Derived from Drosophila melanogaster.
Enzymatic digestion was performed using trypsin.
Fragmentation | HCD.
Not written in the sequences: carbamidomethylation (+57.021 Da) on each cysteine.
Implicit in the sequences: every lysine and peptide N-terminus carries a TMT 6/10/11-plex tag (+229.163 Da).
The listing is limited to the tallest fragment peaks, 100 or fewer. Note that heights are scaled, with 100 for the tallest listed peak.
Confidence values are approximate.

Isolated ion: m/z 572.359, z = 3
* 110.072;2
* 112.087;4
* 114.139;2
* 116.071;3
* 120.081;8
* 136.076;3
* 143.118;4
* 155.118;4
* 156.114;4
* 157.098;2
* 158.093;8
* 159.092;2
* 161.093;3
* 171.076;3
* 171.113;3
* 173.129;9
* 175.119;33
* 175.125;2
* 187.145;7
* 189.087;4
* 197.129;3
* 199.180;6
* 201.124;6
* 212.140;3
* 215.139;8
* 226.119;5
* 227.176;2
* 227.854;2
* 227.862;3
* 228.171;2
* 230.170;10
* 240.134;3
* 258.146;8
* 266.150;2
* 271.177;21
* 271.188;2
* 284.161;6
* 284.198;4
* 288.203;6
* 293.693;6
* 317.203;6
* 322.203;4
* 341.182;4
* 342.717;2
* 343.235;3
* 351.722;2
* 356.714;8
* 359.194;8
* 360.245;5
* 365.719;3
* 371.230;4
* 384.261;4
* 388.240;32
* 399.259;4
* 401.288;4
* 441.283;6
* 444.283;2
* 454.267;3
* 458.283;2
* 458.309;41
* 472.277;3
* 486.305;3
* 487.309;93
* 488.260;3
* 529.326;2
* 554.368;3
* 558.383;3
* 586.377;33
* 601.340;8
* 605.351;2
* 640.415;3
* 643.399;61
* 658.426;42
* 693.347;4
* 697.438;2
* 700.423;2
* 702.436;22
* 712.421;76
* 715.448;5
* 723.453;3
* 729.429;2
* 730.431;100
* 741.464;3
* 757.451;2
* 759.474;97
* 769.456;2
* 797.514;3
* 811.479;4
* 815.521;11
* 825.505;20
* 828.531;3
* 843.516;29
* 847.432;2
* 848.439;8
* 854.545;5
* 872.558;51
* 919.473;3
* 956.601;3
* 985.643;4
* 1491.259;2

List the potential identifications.
SAVVGSIITSLGILR
P(correct): 99%

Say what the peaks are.
730.431 = b6, 759.474 = y7, 487.309 = b3, 712.421 = b6-18, 643.399 = b5, 872.558 = y8, 658.426 = y6, 458.309 = y4, 586.377 = b4, 175.119 = y1, 388.240 = b2, 843.516 = b7, 702.436 = a6, 271.177 = y2-17, 825.505 = b7-18, 815.521 = a7, 230.170 = tag ion, 173.129 = int SI-28, 215.139 = int IT, 258.146 = int GSI, 158.093 = y1-17, 359.194 = int TSLG, 187.145 = int IT-28, 199.180 = int II-28, 288.203 = y2, 441.283 = y4-17, 201.124 = int SI, 317.203 = b1, 360.245 = a2, 854.545 = y8-18, 985.643 = y9, 189.087 = int TS, 143.118 = int AV-28, 284.198 = int LGI, 112.087 = R-17 immonium, 401.288 = y3, 371.230 = int GSII, 384.261 = y3-17, 161.093 = int TS-28, 171.113 = int AV, 741.464 = y7-18, 240.134 = int GSI-18, 558.383 = a4, 956.601 = b8, 171.076 = int TS-18, 197.129 = int IT-18, 640.415 = y6-18, 554.368 = y5-17, 227.176 = int II, 157.098 = int VG

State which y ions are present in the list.
y1, y2, y3, y4, y6, y7, y8 and y9.

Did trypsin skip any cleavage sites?
None were missed.

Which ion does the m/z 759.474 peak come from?
m/z 759.474 is assigned as y7, that is, the last 7 residues (TSLGILR), charge 1+.

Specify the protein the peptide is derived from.
GH07286p (Dmel\CG13850, Q9VD14), residues 278 to 292.